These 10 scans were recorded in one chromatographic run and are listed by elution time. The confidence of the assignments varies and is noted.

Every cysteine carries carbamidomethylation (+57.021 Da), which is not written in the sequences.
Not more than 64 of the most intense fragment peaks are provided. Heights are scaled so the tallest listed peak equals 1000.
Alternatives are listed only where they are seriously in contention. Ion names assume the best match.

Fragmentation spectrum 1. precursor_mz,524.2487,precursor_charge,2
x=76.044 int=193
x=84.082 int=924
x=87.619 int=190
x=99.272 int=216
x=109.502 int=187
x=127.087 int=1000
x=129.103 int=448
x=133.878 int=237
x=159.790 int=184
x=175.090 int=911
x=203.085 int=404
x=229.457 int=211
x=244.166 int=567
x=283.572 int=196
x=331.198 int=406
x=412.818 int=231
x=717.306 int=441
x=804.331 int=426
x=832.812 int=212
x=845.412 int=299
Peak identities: immonium K-NH3 84.08; y_1-H2O 129.10; y_2 244.17; y_3 331.20; b_7 717.31; b_8 804.33
Best candidate: CTGNGVQSPK
Reliability: tentative
Next best: none found
Neutral mass: 1046.483 Da

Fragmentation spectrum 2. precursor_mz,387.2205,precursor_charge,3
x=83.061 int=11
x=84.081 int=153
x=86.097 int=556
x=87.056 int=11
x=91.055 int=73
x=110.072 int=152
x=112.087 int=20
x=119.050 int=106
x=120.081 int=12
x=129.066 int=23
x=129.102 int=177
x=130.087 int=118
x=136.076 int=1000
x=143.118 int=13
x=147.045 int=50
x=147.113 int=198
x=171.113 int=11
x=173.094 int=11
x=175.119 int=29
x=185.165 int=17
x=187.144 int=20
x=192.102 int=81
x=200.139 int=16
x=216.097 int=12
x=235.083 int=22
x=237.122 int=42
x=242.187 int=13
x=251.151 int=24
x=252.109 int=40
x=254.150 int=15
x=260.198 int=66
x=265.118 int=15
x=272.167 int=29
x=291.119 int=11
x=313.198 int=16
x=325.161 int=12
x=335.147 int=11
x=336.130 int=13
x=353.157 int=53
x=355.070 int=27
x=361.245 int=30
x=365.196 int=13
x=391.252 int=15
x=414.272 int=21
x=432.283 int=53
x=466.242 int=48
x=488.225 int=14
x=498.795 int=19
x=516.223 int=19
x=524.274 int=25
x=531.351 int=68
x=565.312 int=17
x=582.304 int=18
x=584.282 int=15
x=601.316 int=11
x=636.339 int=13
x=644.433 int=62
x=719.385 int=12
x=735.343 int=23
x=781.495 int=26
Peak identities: immonium K-NH3 84.08; immonium L/I 86.10; immonium N 87.06; immonium H 110.07; y_1-H2O 129.10; y_1-NH3 130.09; immonium Y 136.08; int. VA-CO 143.12; y_1 147.11; int. VA 171.11; int. AT 173.09; int. TN 216.10; a_2 237.12; y_2-H2O 242.19; int. HL 251.15; int. NH 252.11; y_2 260.20; b_2 265.12; int. TNH-H2O 335.15; int. TNH 353.16; y_3 361.25; int. NHL 365.20; y_7++ 391.25; y_4-H2O 414.27; y_4 432.28; int. TNHL 466.24; a_4 488.23; y_9++ 498.80; b_4 516.22; y_5 531.35; y_6 644.43; y_7 781.50
Best candidate: YTNHLVATLK
Reliability: firm
Next best: none found
Theoretical neutral mass: 1158.6397 Da
Protein match: Uncharacterized protein (LtaPh_0305800, A0A640K7D3)
Neutral mass: 1158.640 Da

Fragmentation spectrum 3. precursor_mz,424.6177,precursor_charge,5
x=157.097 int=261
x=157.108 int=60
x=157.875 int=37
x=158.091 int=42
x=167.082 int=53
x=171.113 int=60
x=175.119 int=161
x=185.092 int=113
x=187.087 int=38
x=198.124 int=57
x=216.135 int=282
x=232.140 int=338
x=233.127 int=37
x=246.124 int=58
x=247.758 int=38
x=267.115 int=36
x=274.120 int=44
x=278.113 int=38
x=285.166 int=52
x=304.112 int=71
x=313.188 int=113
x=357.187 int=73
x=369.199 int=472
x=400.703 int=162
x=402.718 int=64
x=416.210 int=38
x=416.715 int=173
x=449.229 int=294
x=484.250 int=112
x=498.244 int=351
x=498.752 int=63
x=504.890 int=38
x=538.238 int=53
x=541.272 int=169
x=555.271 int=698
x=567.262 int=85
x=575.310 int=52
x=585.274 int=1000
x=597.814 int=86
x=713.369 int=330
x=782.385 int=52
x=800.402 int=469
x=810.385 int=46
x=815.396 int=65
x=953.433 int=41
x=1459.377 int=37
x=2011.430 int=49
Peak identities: int. PS-CO 157.10; y_1-H2O 157.11; y_1-NH3 158.09; int. PS-H2O 167.08; y_1 175.12; int. PS 185.09; int. SK-H2O 198.12; int. SK 216.14; y_2 232.14; int. YN 278.11; b_2 285.17; int. PSK 313.19; y_6++ 357.19; y_3 369.20; y_7++ 400.70; b_3 416.21; b_6++ 416.72; y_8++ 449.23; y_4 498.24; b_13+++ 541.27; b_8++ 555.27; y_5-H2O 567.26; y_5 585.27; y_6 713.37; y_7-H2O 782.39; y_7 800.40; b_6-NH3 815.40
Best candidate: RQMRPYYNLPSKSEHGR
Reliability: firm
Next best: none found
Theoretical neutral mass: 2118.0541 Da
Protein match: Uncharacterized protein (LtaPh_3535400, A0A640KU25)
Neutral mass: 2118.052 Da

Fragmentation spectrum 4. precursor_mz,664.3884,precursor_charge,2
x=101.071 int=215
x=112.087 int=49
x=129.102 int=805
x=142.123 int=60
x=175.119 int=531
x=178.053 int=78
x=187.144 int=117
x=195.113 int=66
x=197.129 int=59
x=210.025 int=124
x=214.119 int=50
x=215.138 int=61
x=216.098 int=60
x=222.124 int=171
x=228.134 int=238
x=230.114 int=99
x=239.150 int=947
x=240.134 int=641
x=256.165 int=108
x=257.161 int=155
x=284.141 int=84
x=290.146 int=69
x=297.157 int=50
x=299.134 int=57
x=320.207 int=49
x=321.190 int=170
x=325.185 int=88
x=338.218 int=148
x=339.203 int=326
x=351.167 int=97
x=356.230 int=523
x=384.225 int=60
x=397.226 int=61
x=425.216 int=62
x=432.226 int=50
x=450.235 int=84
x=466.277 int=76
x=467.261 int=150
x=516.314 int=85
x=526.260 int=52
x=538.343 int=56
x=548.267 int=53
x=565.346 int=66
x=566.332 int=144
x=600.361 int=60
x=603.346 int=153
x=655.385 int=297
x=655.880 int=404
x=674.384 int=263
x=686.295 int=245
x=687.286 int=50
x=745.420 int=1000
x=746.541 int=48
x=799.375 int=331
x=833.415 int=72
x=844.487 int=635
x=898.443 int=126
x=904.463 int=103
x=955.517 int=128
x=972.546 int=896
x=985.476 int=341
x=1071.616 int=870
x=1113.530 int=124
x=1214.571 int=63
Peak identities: a_1 101.07; immonium R-NH3 112.09; y_1 175.12; int. VQ 228.13; int. AAS 230.11; b_2-H2O 239.15; b_2-NH3 240.13; b_2 257.16; y_2 290.15; b_3-H2O 338.22; b_3-NH3 339.20; b_3 356.23; b_4-H2O 466.28; b_4-NH3 467.26; y_4 516.31; b_5-H2O 565.35; b_5-NH3 566.33; y_11++ 600.36; y_5 603.35; precursor-H2O++ 655.39; precursor-NH3++ 655.88; y_6 674.38; y_7 745.42; y_8 844.49; y_9-NH3 955.52; y_9 972.55; y_10 1071.62
Best candidate: QKVQVAASLLDR
Reliability: firm
Next best: none found
Theoretical neutral mass: 1326.7619 Da
Protein match: Mitochondrial RNA binding complex 1 subunit (LtaPh_3327400, A0A640KWS6)
Neutral mass: 1326.762 Da
Probable co-eluting peptide: ITQSVICTYSR, charge 2, m/z 664.34; its peaks: b_2 215.14; y_3 425.22; y_4 526.26; y_5 686.30; y_6 799.38; y_7 898.44; y_8 985.48; y_9 1113.53

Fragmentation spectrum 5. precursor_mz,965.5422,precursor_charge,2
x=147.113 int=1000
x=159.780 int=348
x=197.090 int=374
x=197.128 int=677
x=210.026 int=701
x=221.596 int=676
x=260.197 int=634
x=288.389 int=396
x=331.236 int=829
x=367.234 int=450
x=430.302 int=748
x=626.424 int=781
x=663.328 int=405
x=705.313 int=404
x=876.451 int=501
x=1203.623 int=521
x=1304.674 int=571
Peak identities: y_1 147.11; int. PV 197.13; y_2 260.20; y_3 331.24; int. PVVA 367.23; y_4 430.30; y_6 626.42; b_8 876.45; b_11 1203.62; b_12 1304.67
Best candidate: GRYASEVLQAQTPVVALK
Reliability: good
Next best: none found
Theoretical neutral mass: 1929.0684 Da
Protein match: Treble clef zinc finger domain-containing protein (LtaPh_1803400, A0A640KEX0)
Neutral mass: 1929.070 Da

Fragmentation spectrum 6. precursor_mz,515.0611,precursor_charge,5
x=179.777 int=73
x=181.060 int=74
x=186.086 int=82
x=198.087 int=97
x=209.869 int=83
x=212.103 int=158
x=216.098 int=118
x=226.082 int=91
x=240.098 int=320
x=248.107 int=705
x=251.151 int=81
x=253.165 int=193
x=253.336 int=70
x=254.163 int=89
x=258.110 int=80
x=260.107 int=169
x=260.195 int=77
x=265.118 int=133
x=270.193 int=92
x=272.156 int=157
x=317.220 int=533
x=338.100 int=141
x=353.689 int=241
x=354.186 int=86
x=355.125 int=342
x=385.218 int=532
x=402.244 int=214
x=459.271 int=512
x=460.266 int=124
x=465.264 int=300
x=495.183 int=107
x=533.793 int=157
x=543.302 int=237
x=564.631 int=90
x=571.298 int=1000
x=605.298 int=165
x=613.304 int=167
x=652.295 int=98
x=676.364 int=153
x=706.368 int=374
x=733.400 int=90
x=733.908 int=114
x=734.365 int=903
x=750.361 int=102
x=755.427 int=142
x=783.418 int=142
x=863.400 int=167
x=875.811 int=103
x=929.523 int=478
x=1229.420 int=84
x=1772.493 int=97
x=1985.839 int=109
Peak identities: int. AN 186.09; int. NT-H2O 198.09; int. NT 216.10; int. EQ-H2O 240.10; int. LH 251.15; b_2-NH3 253.17; int. PR 254.16; int. EQ 258.11; y_2 260.20; b_2 270.19; y_3 317.22; b_3 385.22; y_8++ 465.26; y_9++ 533.79; a_4 543.30; b_4 571.30; y_16+++ 613.30; y_6 676.36; a_5 706.37; y_13++ 733.40; y_13++ isotope 733.91; b_5 734.37; b_6 863.40; y_8 929.52
Best candidate: LRDWYEQDANTLHPRPFDGLK
Reliability: firm
Next best: none found
Theoretical neutral mass: 2570.2666 Da
Protein match: Uncharacterized protein (LtaPh_0305800, A0A640K7D3)
Neutral mass: 2570.269 Da

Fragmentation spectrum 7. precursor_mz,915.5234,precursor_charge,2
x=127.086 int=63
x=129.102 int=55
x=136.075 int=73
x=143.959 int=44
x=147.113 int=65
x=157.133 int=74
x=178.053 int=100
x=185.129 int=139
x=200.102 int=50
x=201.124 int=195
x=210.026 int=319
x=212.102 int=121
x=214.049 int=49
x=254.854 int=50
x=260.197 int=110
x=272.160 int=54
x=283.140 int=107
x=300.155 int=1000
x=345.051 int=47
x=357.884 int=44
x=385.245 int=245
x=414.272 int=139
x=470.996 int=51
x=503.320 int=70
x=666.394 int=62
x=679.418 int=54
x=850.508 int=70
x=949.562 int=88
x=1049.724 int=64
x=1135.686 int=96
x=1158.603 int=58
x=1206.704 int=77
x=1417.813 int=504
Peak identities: y_1-H2O 129.10; immonium Y 136.08; y_1 147.11; a_2 157.13; b_2 185.13; int. PN 212.10; y_2 260.20; a_3 272.16; int. PNA 283.14; b_3 300.16; y_4 503.32; y_5 666.39; y_7 850.51; y_8 949.56; y_10 1135.69; y_11 1206.70; y_13 1417.81
Best candidate: LADIPNASVVALYKDLK
Reliability: firm
Next best: none found
Theoretical neutral mass: 1829.0299 Da
Protein match: Uncharacterized protein (LtaPh_2117000, A0A640KFB9)
Neutral mass: 1829.032 Da

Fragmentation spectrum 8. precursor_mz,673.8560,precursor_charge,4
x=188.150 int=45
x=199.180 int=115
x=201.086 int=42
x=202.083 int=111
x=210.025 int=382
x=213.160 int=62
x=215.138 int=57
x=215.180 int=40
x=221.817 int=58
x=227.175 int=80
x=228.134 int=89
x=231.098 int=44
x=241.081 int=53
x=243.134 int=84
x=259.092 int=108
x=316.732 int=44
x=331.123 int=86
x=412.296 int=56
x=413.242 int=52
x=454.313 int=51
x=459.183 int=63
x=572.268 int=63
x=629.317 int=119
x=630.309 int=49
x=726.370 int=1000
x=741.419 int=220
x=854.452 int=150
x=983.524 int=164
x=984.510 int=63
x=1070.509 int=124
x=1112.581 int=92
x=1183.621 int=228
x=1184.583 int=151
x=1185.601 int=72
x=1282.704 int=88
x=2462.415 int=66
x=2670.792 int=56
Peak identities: int. LL-CO 199.18; int. EA 201.09; int. NS 202.08; int. VL 213.16; int. LE-CO 215.14; int. LL 227.18; int. LN 228.13; int. EE-CO 231.10; int. EE-H2O 241.08; int. LE 243.13; int. EE 259.09; int. NSE 331.12; b_4 412.30; int. LGLE 413.24; int. NSEQ 459.18; y_5 629.32; y_6 726.37; b_7 741.42; b_9 983.52; y_9 1070.51; b_10 1112.58; b_11 1183.62; b_12 1282.70
Best candidate: KLGLEEALEEAVLLNSEQPPGHYR
Reliability: good
Next best: none found
Theoretical neutral mass: 2691.3868 Da
Protein match: Uncharacterized protein (LtaPh_3315600, A0A640KQV2)
Neutral mass: 2691.395 Da

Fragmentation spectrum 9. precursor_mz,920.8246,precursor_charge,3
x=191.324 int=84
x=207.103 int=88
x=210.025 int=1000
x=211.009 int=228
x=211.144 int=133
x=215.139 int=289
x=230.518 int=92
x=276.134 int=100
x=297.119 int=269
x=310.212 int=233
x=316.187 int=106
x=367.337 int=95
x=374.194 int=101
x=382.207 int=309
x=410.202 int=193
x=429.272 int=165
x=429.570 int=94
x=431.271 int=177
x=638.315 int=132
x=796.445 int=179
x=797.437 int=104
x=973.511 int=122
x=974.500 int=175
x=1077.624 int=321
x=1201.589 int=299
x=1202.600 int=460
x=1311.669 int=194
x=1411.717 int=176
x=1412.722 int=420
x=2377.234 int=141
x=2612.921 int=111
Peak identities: b_3 297.12; a_4 382.21; b_4 410.20; y_4 431.27; b_6 638.32; y_7 796.45; b_17-NH3++ 974.50; y_10 1077.62; b_11 1311.67
Best candidate: [-17.0265]-QQGLLDLFERQPQFPAIHIDKAGR
Reliability: good
Next best: none found
Theoretical neutral mass: 2759.4507 Da
Protein match: Mitochondrial RNA binding complex 1 subunit (LtaPh_3327400, A0A640KWS6)
Neutral mass: 2759.452 Da

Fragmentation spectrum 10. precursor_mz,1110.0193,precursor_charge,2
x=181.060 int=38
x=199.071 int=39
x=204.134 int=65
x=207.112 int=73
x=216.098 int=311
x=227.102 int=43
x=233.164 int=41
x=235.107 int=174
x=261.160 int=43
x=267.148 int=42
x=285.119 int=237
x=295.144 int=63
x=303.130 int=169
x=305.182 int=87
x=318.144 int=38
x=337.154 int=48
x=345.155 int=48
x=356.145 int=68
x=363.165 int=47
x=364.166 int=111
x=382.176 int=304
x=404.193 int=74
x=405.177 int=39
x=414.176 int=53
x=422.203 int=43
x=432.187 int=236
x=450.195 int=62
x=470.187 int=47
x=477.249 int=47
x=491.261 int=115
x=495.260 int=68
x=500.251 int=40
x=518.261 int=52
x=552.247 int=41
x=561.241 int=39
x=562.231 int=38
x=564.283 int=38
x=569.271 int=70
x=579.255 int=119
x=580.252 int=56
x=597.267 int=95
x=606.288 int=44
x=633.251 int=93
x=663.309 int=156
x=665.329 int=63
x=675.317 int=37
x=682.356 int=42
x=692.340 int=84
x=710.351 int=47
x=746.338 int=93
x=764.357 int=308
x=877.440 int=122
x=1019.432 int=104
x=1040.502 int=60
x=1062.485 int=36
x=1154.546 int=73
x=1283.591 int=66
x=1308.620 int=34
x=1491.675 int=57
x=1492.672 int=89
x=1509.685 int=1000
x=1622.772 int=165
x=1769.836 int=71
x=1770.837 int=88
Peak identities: b_2-NH3 199.07; y_2 204.13; int. SF-CO 207.11; b_2 216.10; int. PE 227.10; int. FL-CO 233.16; int. SF 235.11; int. FL 261.16; int. FF-CO 267.15; b_3-H2O 285.12; int. FF 295.14; b_3 303.13; y_3 305.18; int. WTG 345.16; int. PEE 356.15; int. QSF 363.17; int. SFF-H2O 364.17; int. SFF 382.18; a_4 422.20; b_4-H2O 432.19; b_4 450.20; int. PEEN 470.19; y_4 491.26; int. SFFL 495.26; a_5 569.27; b_5-H2O 579.26; b_5 597.27; y_5 606.29; int. PEENY 633.25; y_6 663.31; a_6 682.36; b_6-H2O 692.34; b_6 710.35; int. PEENYI 746.34; y_7 764.36; y_8 877.44; y_9 1040.50; y_10 1154.55; y_11 1283.59; y_13-H2O 1491.68; y_13-H2O isotope 1492.67; y_13 1509.69; y_14 1622.77; y_15 1769.84; y_15 isotope 1770.84
Best candidate: SQSFFLPEENYITGDWTGK
Reliability: firm
Next best: none found
Theoretical neutral mass: 2218.0219 Da
Protein match: Uncharacterized protein (LtaPh_3008400, A0A640KT07)
Neutral mass: 2218.024 Da

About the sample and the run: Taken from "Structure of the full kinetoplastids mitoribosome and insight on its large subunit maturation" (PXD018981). Species listed for the study: Leishmania tarentolae and Trypanosoma cruzi cruzi. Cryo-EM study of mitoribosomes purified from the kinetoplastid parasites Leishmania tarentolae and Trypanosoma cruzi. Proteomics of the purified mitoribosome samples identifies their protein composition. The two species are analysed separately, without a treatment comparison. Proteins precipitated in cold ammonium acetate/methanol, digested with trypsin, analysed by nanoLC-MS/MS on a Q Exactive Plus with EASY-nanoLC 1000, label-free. Digest: trypsin.